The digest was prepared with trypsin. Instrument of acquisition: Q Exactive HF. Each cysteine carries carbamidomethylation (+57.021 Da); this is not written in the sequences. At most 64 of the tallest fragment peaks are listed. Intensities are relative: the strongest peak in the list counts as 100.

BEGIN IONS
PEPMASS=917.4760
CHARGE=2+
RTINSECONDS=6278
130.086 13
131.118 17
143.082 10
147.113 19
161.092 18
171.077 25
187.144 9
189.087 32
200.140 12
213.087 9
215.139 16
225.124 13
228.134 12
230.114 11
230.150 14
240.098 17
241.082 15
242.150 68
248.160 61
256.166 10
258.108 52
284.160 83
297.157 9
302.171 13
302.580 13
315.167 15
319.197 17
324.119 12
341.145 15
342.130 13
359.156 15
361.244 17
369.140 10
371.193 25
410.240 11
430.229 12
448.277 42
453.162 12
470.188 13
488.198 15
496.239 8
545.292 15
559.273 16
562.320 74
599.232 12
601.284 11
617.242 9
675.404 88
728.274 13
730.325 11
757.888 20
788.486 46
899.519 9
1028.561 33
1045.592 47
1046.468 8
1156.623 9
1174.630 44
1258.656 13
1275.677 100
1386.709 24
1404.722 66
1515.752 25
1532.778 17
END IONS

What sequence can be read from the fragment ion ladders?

At charge 2+, a precursor m/z of 917.4760 gives a neutral mass of 1832.937 Da.

y series from the C-terminal end, starting value H2O + H+ (19.018):
y1 147.113: +128.095 = K
y2 248.160: +101.047 = T
y3 361.244: +113.084 = L/I
y4 448.277: +87.033 = S
y5 562.320: +114.043 = N
y6 675.404: +113.084 = L/I
y7 788.486: +113.082 = L/I
y9 1045.592: +257.106 = maybe A + W, or E + Q; order not shown
y10 1174.630: +129.038 = E
y11 1275.677: +101.047 = T
y12 1404.722: +129.045 = E
y13 1532.778: +128.056 = Q
MH+ - last y ion: 301.17 = residues not identified by this step

Reading the b ions from the N-terminus, with a proton (1.007) as the start:
b2 189.087: +188.080 = maybe G + M, or S + T; order not shown
b3 302.171: +113.084 = L/I
b4 430.229: +128.058 = Q
b5 559.273: +129.044 = E
b? 1046.468: +487.195 = residues not identified by this step

Together the steps give [gap 188.080]LQETE[gap 257.106]LLNSLTK, with each open stretch written as its mass. Mass does not tell L from I, so L stands for either.

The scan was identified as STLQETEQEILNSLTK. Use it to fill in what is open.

188.080 Da is ST, whose residues add up to 188.080.
257.106 Da is QE, whose residues add up to 257.101.
The whole peptide comes to 1832.937 Da, against 1832.937 measured.

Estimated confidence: firm, 99%
Assigned peaks: 1275.677 is y11; 675.404 is y6; 284.160 is b3-H2O; 562.320 is y5; 242.150 is int(LQ); 1404.722 is y12; 248.160 is y2; 258.108 is int(QE); 1045.592 is y9; 788.486 is y7; 1174.630 is y10; 448.277 is y4; 1028.561 is y9-NH3; 189.087 is b2; 1515.752 is y13-NH3; 371.193 is int(LQE); 171.077 is b2-H2O; 1386.709 is y12-H2O; 757.888 is y13-H2O^2+; 147.113 is y1; 161.092 is a2; 240.098 is int(QE-H2O); 1532.778 is y13; 361.244 is y3; 559.273 is b5; 215.139 is int(TL); 359.156 is int(QET); 341.145 is int(QET-H2O); 488.198 is int(QETE); 545.292 is y5-NH3; 315.167 is int(LNS); 230.150 is y2-H2O; 302.171 is b3; 1258.656 is y11-NH3; 130.086 is y1-NH3; 200.140 is int(LN-CO); 228.134 is int(LN); 430.229 is b4; 230.114 is int(QE-CO); 297.157 is int(LNS-H2O); 187.144 is int(TL-CO); 1156.623 is y10-H2O; 899.519 is y8-H2O; 1046.468 is b9